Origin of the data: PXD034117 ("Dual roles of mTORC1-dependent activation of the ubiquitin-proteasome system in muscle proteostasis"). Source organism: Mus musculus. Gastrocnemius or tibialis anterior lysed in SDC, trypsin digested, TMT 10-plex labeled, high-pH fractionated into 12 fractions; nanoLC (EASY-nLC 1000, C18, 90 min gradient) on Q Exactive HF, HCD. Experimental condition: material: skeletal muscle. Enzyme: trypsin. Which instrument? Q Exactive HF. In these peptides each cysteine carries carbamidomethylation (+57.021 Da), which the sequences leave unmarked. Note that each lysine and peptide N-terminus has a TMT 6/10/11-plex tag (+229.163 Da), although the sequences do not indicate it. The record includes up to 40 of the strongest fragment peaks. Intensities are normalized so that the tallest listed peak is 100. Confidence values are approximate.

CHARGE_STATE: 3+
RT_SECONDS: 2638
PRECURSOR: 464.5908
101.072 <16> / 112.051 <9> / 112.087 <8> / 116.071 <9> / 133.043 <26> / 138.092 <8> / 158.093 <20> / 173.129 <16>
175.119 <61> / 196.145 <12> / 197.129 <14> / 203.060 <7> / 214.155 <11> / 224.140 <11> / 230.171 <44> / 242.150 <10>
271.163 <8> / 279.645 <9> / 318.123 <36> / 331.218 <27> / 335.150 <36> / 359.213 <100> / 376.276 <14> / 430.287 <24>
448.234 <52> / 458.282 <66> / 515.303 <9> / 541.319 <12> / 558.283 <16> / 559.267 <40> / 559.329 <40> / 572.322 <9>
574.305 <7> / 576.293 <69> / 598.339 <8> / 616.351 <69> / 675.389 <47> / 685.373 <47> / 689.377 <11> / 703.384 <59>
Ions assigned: b1 at 359.213 | b4 at 616.351 | y4 at 576.293 | b2 at 458.282 | y1 at 175.119 | b5 at 703.384 | y3 at 448.234 | a5 at 675.389 | b5-H2O at 685.373 | tag ion at 230.171 | y4-NH3 at 559.267 | b3 at 559.329 | y2-NH3 at 318.123 | y2 at 335.150 | a1 at 331.218 | immonium C(cam) at 133.043 | a2 at 430.287 | y1-NH3 at 158.093 | immonium Q at 101.072 | y4-H2O at 558.283 | b3-H2O at 541.319 | int IQ-CO at 214.155 | y5 at 689.377 | int IQ at 242.150 | immonium R-NH3 at 112.087 | b4-H2O at 598.339
Sequence: EVTGSIQLCR
How sure: 99%
Modifications: only the fixed ones
Theoretical neutral mass: 1390.7441 Da
Share of listed intensity explained: 87%
Bond coverage: 9 of 9
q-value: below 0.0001
Order not fixed by the main ion series: none